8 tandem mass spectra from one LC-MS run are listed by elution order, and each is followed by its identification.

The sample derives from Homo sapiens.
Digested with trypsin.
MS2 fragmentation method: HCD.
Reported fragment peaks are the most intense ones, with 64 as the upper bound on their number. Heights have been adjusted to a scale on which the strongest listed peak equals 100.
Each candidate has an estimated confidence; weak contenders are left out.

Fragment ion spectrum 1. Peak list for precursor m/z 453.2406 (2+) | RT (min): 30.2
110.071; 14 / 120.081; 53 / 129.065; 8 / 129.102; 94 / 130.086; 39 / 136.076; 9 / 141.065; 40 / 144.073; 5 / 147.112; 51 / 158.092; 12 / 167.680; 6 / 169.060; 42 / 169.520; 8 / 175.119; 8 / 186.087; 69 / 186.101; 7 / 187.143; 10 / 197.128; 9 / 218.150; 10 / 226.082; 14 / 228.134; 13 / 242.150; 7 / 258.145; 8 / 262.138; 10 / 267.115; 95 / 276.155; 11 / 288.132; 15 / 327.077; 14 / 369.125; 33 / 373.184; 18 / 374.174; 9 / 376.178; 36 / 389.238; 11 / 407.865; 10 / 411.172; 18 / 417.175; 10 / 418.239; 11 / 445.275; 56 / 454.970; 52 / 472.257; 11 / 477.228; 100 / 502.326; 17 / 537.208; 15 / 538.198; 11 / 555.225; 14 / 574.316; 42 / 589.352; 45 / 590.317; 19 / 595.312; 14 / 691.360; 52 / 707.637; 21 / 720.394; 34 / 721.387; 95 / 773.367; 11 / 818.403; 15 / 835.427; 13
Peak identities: y1-H2O 129.10, b2 186.09, y1 147.11, y5 589.35, b2-NH3 169.06, y1-NH3 130.09, y6 720.39, y4 502.33, a2 158.09, y3 389.24, y2 276.16, y2-H2O 258.15
Proposed peptides:
  ANMSIIEK (confidence 99%)
Chemical formula: C38H68N10O13S; From protein: Very large A-kinase anchor protein (CRYBG3, Q68DQ2)

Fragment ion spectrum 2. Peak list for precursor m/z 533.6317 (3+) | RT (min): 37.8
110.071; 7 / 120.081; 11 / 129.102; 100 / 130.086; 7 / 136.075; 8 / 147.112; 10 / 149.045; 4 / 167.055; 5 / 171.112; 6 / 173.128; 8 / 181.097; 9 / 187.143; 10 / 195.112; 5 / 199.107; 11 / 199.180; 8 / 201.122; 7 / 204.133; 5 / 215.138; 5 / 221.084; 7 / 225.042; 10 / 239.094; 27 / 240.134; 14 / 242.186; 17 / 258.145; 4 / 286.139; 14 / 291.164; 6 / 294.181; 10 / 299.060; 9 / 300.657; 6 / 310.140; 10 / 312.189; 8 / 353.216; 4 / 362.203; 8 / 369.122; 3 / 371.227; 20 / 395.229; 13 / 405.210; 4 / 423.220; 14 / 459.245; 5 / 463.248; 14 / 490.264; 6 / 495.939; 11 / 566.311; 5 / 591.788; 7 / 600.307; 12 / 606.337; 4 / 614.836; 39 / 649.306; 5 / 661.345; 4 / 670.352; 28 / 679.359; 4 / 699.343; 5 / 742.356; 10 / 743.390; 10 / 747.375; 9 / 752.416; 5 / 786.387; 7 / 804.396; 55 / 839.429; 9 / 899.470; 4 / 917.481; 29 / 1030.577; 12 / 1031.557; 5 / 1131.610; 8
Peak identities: y1-H2O 129.10, y8 804.40, y12(2+) 614.84, y9 917.48, y13-H2O(2+) 670.35, b3 371.23, b2 242.19, internal KE-H2O 240.13, y5 463.25, y6 600.31, internal PT 199.11, y14(3+) 495.94, imm. F 120.08, y1 147.11, internal PTL-H2O 294.18, internal TL-CO 187.14, internal PT-H2O 181.10, y7 747.38, y11 1131.61, internal PTL 312.19, y4 362.20, y1-NH3 130.09, y8-H2O 786.39, imm. H 110.07, y6(2+) 300.66, y3 291.16, internal LG 171.11, y9(2+) 459.25, y11(2+) 566.31, y2 204.13, internal TL 215.14, y13(2+) 679.36, internal KE 258.15, y9-H2O 899.47, b3-H2O 353.22
Proposed peptides:
  IKEPTLLGFHTASGK (confidence 99%)
Chemical formula: C73H119N19O21; From protein: Breast cancer type 2 susceptibility protein (BRCA2, P51587)

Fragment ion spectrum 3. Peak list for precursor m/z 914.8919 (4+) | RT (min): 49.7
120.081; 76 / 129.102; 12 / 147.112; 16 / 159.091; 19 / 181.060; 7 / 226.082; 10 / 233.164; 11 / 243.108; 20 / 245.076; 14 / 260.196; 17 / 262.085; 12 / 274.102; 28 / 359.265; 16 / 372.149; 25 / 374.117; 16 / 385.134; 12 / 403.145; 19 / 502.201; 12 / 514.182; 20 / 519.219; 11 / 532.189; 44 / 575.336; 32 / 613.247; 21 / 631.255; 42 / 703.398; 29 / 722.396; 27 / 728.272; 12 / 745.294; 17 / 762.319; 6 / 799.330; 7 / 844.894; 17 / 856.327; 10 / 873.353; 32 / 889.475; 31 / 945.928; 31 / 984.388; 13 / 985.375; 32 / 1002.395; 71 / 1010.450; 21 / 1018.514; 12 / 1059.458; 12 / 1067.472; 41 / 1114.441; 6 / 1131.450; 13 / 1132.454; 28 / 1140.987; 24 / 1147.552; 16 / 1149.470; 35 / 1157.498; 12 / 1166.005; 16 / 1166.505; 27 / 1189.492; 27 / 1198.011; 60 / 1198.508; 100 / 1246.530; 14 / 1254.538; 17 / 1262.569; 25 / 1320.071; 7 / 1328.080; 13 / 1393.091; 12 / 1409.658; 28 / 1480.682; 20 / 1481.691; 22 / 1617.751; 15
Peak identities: b21(2+) isotope 1198.51, imm. F 120.08, b9 1002.40, b21(2+) 1198.01, b5 532.19, b6 631.26, y18(2+) 1067.47, b10 1149.47, b8 873.35, b9-NH3 985.38, y5 575.34, y16(2+) 945.93, y7 889.48, y6 703.40, y11 1409.66, b3 274.10, b10-NH3 1132.45, b21-NH3(2+) 1189.49, b11 1262.57, internal NQE 372.15, y19(2+) 1140.99, y12 isotope 1481.69, b6-H2O 613.25, y17(2+) 1010.45, y12 1480.68, internal NQ 243.11, b5-H2O 514.18, imm. W 159.09, b4 403.15, y21(2+) 1254.54, y2 260.20, y14(2+) 844.89, b7 745.29, y3 359.27, y9 1147.55, internal DEE 374.12, y1 147.11, y13 1617.75, internal DE 245.08, y22(2+) 1328.08, b10-H2O 1131.45, b9-H2O 984.39, internal NM(ox) 262.09, b7-NH3 728.27, y8 1018.51, b4-H2O 385.13, y1-H2O 129.10, internal NQEF 519.22, b8-NH3 856.33
Proposed peptides:
  TGDEEVNQEFINM(ox)NESDAHAFDEEWQSEVLK (confidence 99%)
Chemical formula: C155H226N40O61S; From protein: Myeloid leukemia factor 1 (MLF1, P58340)

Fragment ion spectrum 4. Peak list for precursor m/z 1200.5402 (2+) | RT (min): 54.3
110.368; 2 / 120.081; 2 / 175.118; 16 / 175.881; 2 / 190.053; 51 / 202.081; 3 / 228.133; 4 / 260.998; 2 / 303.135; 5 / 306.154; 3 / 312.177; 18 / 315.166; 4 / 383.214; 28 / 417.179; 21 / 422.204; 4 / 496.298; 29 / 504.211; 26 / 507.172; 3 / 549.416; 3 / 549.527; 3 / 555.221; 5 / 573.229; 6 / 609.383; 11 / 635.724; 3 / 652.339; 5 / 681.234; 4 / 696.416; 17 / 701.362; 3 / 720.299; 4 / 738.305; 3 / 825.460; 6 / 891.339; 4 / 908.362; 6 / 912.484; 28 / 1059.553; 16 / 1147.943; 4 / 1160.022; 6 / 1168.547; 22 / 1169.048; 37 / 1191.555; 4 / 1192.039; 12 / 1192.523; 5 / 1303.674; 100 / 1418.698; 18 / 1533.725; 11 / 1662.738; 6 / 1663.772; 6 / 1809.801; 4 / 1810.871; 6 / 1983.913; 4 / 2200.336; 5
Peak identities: y11 1303.67, b1 190.05, parent-CH4SO(2+) isotope 1169.05, y4 496.30, y8 912.48, y3 383.21, b4 504.21, parent-CH4SO(2+) 1168.55, b3 417.18, y12 1418.70, y2 312.18, y6 696.42, y9 1059.55, y1 175.12, parent-NH3(2+) 1192.04, y13 1533.73, y5 609.38, y7 825.46, b5-H2O 573.23, y11(2+) 652.34, b2 303.14, internal LNS 315.17, b6-H2O 720.30, y17 1983.91, internal LN 228.13, internal FEDD 507.17, b6 738.31, internal NS 202.08, imm. F 120.08
Proposed peptides:
  (ac)-M(ox)LNSSFEDDPFFSESILAHR (confidence 99%)
Chemical formula: C106H154N26O36S; From protein: Myeloid leukemia factor 1 (MLF1, P58340)

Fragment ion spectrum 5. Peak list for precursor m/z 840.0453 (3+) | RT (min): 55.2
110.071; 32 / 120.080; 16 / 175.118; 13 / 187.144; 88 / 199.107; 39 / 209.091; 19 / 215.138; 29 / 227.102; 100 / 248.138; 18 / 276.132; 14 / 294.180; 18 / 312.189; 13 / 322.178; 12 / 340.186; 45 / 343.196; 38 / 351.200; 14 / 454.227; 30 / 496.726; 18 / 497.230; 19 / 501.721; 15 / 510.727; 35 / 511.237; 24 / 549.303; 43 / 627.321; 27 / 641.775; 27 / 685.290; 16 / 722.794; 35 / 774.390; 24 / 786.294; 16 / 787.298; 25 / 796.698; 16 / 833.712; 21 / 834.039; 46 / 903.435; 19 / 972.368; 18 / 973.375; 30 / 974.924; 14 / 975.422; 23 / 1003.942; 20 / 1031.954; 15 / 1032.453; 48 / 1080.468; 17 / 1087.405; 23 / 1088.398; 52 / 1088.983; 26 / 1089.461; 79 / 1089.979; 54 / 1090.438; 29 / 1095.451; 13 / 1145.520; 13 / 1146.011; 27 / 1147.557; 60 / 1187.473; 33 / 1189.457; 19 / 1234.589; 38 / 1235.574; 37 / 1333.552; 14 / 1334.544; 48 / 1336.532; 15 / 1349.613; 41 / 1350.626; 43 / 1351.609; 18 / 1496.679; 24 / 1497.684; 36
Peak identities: y9 1147.56, parent-H2O(3+) 834.04, y11 isotope 1350.63, y11 1349.61, y10 1234.59, y12 isotope 1497.68, imm. H 110.07, b22-NH3(2+) 1090.44, y5 627.32, y21(2+) 1088.98, y12 1496.68, y6 774.39, y7 903.44, y21-NH3(2+) 1080.47, imm. F 120.08, y20(2+) 1031.95, y1 175.12, y22(2+) 1145.52
Proposed peptides:
  (ac)-EGLNGGGGGGSHFDSPFEFGFTFR (confidence 90%)
Chemical formula: C114H152N30O36; From protein: DnaJ homolog subfamily B member 6 (DNAJB6, O75190)

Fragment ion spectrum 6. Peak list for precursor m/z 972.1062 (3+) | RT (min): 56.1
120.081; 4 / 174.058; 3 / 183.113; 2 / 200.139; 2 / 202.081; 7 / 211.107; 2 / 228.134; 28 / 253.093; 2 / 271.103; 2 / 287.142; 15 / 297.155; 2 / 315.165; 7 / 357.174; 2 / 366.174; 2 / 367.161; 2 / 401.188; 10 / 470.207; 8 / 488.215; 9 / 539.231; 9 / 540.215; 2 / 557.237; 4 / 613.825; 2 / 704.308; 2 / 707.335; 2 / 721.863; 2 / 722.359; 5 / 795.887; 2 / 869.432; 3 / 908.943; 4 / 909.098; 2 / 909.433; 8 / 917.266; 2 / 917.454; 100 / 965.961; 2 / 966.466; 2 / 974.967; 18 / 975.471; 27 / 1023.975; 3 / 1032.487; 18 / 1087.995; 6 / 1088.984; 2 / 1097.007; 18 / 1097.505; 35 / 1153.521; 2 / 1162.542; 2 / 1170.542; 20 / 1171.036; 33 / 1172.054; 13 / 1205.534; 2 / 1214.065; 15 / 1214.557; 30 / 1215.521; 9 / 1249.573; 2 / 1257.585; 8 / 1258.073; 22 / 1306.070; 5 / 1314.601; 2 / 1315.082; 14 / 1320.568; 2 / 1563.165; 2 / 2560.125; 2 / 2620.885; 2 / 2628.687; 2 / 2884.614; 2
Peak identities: y15(2+) 917.45, y18(2+) isotope 1097.51, y19(2+) isotope 1171.04, y20(2+) isotope 1214.56, internal LN 228.13, y16(2+) isotope 975.47, y19(2+) 1170.54, y18(2+) 1097.01, y17(2+) 1032.49, y16(2+) 974.97, b2 287.14, y20(2+) 1214.07, b3 401.19, b4 488.22, y21(2+) 1257.59, b4-H2O 470.21, internal LNS 315.17, internal NS 202.08, y18-H2O(2+) 1088.00, y22-NH3(2+) 1306.07, b5-H2O 557.24, y15-NH3(2+) 908.94, imm. F 120.08, y17-NH3(2+) 1023.98, b1 174.06, y16-NH3(2+) 966.47, y12(2+) 721.86, y20-NH3(2+) 1205.53, internal LNS-H2O 297.16, y10(2+) 613.83, y22(2+) 1314.60, b6-H2O 704.31, internal LN-CO 200.14, y16-H2O(2+) 965.96
Proposed peptides:
  (ac)-MLNSSFEDDPFFSESILAHRENMR (confidence 90%)
Chemical formula: C126H188N34O42S2; From protein: Myeloid leukemia factor 1 (MLF1, P58340)

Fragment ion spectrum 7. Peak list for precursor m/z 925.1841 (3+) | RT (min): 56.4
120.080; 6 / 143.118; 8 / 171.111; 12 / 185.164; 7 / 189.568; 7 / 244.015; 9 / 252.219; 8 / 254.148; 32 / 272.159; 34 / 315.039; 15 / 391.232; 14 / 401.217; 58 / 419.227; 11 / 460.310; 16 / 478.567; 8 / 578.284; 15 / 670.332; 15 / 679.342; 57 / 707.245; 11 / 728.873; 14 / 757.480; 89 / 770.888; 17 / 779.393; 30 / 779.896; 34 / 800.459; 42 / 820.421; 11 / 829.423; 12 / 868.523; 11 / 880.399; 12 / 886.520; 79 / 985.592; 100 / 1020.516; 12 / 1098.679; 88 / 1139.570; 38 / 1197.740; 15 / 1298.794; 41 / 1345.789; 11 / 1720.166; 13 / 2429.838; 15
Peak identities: y9 985.59, y7 757.48, y10 1098.68, y8 886.52, b4-H2O 401.22, y12 1298.79, b3 272.16, b3-H2O 254.15, y4 460.31, y11 1197.74, a4 391.23, b2 171.11, b4 419.23, a2 143.12, imm. F 120.08
Proposed peptides:
  AVTFPLGNAQSSTTVTVLVEPTVSLIK isolated at M+1 (confidence 90%)
Chemical formula: C125H210N30O40; From protein: Nectin-3 (NECTIN3, Q9NQS3)

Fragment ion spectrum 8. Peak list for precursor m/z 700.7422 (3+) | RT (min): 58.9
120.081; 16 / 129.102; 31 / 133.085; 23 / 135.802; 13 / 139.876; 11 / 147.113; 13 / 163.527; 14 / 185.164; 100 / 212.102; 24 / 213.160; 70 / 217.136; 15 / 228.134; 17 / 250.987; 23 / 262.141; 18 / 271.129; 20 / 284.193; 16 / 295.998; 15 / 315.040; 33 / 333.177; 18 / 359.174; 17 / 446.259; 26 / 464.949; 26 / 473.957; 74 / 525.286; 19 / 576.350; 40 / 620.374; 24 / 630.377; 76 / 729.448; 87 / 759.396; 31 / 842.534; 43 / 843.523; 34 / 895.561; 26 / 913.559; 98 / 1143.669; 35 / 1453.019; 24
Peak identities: a2 185.16, y9 913.56, y7 729.45, y6 630.38, b2 213.16, y8 842.53, y1-H2O 129.10, b7 759.40, y9-H2O 895.56, y4 446.26, internal PN 212.10, y2 262.14, y3 333.18, imm. F 120.08, y1 147.11
Proposed peptides:
  LVTSPNFVVTQALVALLADK isolated at M+1 (confidence 90%)
Chemical formula: C97H163N23O28; From protein: Probable E3 ubiquitin-protein ligase HERC1 (HERC1, Q15751)